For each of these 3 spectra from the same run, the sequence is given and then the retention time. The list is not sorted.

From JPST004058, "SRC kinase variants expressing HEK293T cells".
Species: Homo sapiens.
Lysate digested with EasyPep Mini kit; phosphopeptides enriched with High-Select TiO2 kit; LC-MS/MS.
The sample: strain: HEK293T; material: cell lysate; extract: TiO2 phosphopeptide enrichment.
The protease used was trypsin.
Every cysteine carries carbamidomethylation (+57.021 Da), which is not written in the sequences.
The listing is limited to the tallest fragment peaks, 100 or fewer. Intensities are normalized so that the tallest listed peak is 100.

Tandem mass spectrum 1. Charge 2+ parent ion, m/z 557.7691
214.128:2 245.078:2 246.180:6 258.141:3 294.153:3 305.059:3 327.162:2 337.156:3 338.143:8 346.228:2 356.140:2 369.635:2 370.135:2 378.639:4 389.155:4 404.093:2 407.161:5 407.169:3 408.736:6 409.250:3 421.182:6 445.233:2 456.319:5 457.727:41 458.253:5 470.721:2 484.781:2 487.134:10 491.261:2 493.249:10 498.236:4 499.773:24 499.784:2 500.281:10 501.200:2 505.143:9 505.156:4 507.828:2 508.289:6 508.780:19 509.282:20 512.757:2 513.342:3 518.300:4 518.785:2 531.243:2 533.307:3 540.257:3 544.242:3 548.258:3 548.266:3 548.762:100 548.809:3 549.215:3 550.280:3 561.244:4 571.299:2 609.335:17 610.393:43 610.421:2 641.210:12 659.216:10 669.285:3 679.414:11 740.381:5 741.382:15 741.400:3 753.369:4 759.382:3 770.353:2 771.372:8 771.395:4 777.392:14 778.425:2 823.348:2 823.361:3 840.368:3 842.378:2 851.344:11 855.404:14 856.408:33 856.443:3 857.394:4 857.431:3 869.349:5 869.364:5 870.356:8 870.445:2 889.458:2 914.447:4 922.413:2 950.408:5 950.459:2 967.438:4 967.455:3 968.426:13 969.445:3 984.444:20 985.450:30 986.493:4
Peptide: EAHS(ph)PGPLVK (99%)
What each peak is: 548.762 is p-18^2 | 610.393 is y6 | 457.727 is y8^2 | 509.282 is p-98^2 isotope | 508.780 is p-98^2 | 777.392 is y7 | 968.426 is b9 | 641.210 is b6-18 | 851.344 is b8-18 | 679.414 is y7-98 | 487.134 is b4-18 | 493.249 is y9^2 | 659.216 is b6 | 505.143 is b4 | 771.372 is b8-98 | 338.143 is b3 | 246.180 is y2 | 408.736 is y8-98^2 | 456.319 is y4 | 950.408 is b9-18 | 869.349 is b8 | 561.244 is b6-98 | 378.639 is b7^2 | 914.447 is y8 | 513.342 is y5 | 407.169 is b4-98 | 759.382 is y7-18 | 870.445 is b9-98 | 369.635 is b7-18^2
RT: 18.3 min

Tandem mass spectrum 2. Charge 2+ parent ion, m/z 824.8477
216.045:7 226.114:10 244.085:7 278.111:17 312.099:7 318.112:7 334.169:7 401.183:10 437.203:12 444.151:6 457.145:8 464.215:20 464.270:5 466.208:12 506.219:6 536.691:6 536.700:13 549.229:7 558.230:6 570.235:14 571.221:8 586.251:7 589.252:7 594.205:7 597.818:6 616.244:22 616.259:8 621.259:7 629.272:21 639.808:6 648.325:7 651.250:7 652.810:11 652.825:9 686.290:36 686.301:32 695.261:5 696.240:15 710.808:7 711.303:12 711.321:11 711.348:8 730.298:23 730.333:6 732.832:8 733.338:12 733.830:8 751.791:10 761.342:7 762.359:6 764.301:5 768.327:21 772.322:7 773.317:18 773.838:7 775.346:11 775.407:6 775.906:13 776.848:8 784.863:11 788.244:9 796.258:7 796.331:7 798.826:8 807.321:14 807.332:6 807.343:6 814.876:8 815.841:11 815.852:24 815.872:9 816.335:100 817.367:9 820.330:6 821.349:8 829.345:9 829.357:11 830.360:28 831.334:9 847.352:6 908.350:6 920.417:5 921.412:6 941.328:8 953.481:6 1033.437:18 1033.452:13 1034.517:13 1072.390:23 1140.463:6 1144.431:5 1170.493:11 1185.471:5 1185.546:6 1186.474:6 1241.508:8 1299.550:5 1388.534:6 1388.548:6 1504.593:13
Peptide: NYNSHNVY(ph)IMADK (99%)
What each peak is: 816.335 is p-17^2 | 686.290 is y11^2 | 730.298 is b6 | 1072.390 is b8 | 616.244 is b5 | 629.272 is y10^2 | 464.215 is y4 | 1033.437 is y8 | 278.111 is b2 | 570.235 is int NVY(ph)I | 536.700 is b8^2 | 829.357 is b7 | 1170.493 is y9 | 815.841 is p-18^2 | 751.791 is b12^2 | 457.145 is int NVY(ph) | 318.112 is int MAD | 594.205 is int HNVY(ph) | 1186.474 is b9 isotope | 820.330 is y6 | 1185.471 is b9
RT: 25.2 min

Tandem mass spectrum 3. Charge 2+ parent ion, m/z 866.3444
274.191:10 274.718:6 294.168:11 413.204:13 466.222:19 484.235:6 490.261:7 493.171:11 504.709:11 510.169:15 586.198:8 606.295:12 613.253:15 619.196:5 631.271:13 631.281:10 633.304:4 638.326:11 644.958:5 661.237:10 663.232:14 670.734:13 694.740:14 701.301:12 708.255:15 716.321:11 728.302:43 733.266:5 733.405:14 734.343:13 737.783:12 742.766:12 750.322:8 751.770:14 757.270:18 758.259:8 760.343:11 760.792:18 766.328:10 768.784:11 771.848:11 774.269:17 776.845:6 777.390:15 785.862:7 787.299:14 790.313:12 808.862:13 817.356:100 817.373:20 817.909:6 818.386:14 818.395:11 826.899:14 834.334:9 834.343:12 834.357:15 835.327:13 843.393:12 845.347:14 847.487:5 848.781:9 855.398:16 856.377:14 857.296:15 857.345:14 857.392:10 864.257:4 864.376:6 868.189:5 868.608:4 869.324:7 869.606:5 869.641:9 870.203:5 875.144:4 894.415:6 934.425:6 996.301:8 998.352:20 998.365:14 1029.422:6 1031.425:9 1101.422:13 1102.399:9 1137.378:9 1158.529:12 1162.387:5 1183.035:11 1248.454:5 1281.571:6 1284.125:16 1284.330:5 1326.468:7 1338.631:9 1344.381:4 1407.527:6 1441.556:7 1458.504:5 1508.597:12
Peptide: PLDSAM(ox)S(ph)AEEDTDVR (99%)
What each peak is: 817.356 is p-98^2 | 998.352 is b9 | 466.222 is b5-18 | 845.347 is y7-18 | 857.345 is p-18^2 | 413.204 is b4 | 631.271 is b6 | 734.343 is y6 | 1101.422 is y9 | 834.343 is p-64^2 | 716.321 is y6-18 | 274.191 is y2 | 490.261 is y4 | 869.324 is b8 | 934.425 is y8 | 1029.422 is b10-98 | 484.235 is b5 | 1248.454 is y10 | 1458.504 is b13
RT: 23.0 min